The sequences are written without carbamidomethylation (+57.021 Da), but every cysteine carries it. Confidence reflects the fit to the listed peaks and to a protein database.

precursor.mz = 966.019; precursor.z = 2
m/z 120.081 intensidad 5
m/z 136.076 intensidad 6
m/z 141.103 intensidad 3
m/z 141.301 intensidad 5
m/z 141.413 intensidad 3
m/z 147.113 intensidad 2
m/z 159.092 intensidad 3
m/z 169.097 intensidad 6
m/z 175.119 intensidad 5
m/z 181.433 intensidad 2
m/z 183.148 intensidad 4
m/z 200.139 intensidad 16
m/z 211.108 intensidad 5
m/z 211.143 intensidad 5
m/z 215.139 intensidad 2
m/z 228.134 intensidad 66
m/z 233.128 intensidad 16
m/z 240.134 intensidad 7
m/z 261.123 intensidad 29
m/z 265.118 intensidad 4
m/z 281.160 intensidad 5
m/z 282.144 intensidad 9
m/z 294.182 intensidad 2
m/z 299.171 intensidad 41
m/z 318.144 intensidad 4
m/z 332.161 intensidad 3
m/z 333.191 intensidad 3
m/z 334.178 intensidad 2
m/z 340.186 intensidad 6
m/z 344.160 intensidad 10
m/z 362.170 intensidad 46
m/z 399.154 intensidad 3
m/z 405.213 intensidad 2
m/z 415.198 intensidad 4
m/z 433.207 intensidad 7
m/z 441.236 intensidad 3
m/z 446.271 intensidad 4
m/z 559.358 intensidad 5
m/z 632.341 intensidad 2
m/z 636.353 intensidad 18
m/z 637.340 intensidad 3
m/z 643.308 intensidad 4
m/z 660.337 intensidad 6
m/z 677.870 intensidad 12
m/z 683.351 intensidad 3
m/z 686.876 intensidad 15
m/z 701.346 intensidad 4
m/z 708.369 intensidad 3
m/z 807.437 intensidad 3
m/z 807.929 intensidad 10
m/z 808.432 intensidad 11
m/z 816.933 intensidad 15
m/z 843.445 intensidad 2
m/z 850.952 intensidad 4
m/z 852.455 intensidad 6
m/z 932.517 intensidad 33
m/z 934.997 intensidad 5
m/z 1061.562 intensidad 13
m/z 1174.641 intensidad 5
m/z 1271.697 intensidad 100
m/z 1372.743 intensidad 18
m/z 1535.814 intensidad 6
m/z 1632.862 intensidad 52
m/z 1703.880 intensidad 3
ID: NLAPYTPIEPFEILSAR
Confidence in the match: confident, 99%
Lower-ranked matches: none close
Mods: none
Elemental formula: C90H139N21O26
Calculated monoisotopic mass: 1930.0200 Da
Bonds covered: 12 of 16
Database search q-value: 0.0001
Measured neutral mass: 1930.023 Da
Order not shown by the fragments: N1-L2, P10-E12, S15-A16
Ion assignments: imm. F at 120.081, imm. Y at 136.076, int(AP-CO) at 141.103, int(AP) at 169.097, y(1) at 175.119, int(PI-CO) at 183.148, a(2) at 200.139, b(2)-NH3 at 211.108, int(PI) at 211.143, b(2) at 228.134, int(PY-CO) at 233.128, int(PY) at 261.123, int(YT) at 265.118, b(3)-H2O at 281.160, b(3)-NH3 at 282.144, b(3) at 299.171, int(APY) at 332.161, y(3) at 333.191, int(PIE) at 340.186, int(PYT-H2O) at 344.160, int(PYT) at 362.170, int(APYT) at 433.207, int(TPIE) at 441.236, y(4) at 446.271, y(5) at 559.358, a(6) at 632.341, y(11)^2 at 636.353, b(6)-NH3 at 643.308, b(6) at 660.337, y(12)-H2O^2 at 677.870, y(12)^2 at 686.876, int(PYTPIE) at 701.346, y(14)-H2O^2 at 807.929, y(14)-H2O^2+i at 808.432, y(14)^2 at 816.933, y(15)-H2O^2 at 843.445, y(15)^2 at 852.455, y(8) at 932.517, y(9) at 1061.562, y(10) at 1174.641, y(11) at 1271.697, y(12) at 1372.743, y(13) at 1535.814, y(14) at 1632.862

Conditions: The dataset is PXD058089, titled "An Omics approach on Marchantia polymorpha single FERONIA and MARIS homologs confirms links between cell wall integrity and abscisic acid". Species: Marchantia polymorpha. Protein cleavage by trypsin. Instrument = Q Exactive Plus; fragmentation = HCD.